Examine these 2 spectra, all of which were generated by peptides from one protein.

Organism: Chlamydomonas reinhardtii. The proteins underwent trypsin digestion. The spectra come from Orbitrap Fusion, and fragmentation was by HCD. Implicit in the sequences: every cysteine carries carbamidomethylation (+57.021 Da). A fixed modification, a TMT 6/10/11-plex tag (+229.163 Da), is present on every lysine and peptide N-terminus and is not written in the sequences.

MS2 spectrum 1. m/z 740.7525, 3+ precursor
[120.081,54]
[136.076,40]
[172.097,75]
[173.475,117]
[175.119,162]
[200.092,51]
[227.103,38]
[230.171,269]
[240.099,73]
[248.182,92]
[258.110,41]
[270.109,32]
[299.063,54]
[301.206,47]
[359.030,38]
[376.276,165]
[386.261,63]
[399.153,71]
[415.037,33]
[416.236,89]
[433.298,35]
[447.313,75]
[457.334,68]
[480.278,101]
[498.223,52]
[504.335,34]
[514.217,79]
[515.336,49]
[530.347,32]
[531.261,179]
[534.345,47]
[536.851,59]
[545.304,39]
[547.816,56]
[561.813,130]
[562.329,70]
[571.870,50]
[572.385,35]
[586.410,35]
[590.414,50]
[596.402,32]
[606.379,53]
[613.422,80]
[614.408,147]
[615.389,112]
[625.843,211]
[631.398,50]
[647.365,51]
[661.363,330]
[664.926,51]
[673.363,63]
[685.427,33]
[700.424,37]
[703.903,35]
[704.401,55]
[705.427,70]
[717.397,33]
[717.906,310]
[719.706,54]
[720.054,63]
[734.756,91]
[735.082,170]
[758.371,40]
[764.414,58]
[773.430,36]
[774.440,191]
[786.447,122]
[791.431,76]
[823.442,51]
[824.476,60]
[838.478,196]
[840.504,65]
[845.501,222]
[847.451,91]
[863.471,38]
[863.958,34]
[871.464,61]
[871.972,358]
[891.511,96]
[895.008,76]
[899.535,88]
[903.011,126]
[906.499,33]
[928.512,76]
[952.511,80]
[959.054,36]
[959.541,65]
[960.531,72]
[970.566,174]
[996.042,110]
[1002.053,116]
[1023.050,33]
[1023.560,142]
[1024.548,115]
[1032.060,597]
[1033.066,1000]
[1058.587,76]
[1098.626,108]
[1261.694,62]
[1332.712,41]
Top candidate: ADDKAYQALLQLQER 99%
Matched peaks: 136.076 (imm(Y)) | 175.119 (y1) | 230.171 (cleaved tag) | 301.206 (b1) | 416.236 (b2) | 480.278 (b5(2+)) | 531.261 (b3) | 545.304 (y4) | 561.813 (b6(2+)) | 625.843 (b7(2+)) | 661.363 (b8(2+)) | 673.363 (y5) | 717.906 (b9(2+)) | 734.756 (precursor-18(3+)) | 735.082 (precursor-17(3+)) | 774.440 (b10(2+)) | 786.447 (y6) | 838.478 (b11(2+)) | 845.501 (y12(2+)) | 895.008 (b12(2+)) | 899.535 (y7) | 903.011 (y13(2+)) | 959.054 (b13(2+)) | 959.541 (b5) | 960.531 (y14(2+)) | 970.566 (y8) | 1023.560 (b14(2+)) | 1098.626 (y9) | 1261.694 (y10) | 1332.712 (y11)

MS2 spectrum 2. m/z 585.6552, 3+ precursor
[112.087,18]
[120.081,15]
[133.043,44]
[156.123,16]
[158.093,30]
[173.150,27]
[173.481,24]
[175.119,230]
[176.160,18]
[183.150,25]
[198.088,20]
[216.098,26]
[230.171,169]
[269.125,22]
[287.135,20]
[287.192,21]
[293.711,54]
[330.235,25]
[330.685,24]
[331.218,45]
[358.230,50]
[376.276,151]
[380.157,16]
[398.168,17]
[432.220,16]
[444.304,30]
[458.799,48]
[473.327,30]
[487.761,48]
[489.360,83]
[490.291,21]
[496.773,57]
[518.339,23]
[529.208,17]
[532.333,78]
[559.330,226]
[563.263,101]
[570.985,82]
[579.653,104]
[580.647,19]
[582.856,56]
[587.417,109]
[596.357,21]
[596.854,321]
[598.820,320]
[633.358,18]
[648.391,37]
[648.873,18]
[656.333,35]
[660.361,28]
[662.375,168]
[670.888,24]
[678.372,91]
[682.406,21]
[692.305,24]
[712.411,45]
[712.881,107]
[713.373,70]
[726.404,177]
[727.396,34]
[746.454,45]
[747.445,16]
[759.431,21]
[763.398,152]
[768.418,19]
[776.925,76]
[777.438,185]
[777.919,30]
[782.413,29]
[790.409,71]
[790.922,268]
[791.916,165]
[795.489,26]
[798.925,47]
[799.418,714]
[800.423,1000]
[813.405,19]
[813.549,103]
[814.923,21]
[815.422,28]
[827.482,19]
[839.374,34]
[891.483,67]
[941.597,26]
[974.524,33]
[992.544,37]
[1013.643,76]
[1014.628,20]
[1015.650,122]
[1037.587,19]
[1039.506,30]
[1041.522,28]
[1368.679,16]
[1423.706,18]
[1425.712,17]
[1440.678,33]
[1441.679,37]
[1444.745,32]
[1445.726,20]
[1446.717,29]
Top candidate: TLDKFEMQER 99%
Matched peaks: 112.087 (imm(R-17)) | 120.081 (imm(F)) | 158.093 (y1-17) | 175.119 (y1) | 230.171 (cleaved tag) | 287.135 (y2-17) | 331.218 (b1) | 432.220 (y3) | 444.304 (b2) | 458.799 (b4(2+)) | 532.333 (b5(2+)) | 559.330 (b3) | 563.263 (y4) | 579.653 (precursor-18(3+)) | 596.854 (b6(2+)) | 598.820 (y7(2+)) | 656.333 (y8(2+)) | 662.375 (b7(2+)) | 692.305 (y5) | 712.881 (y9(2+)) | 726.404 (b8(2+)) | 782.413 (b9-17(2+)) | 790.922 (b9(2+)) | 839.374 (y6)

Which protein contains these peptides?
Phototropin (PHOT, Q8LPD9).

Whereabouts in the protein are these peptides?
ADDKAYQALLQLQER (381-395), TLDKFEMQER (434-443).

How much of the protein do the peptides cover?
They cover 3% of the protein, 25 of its 749 residues.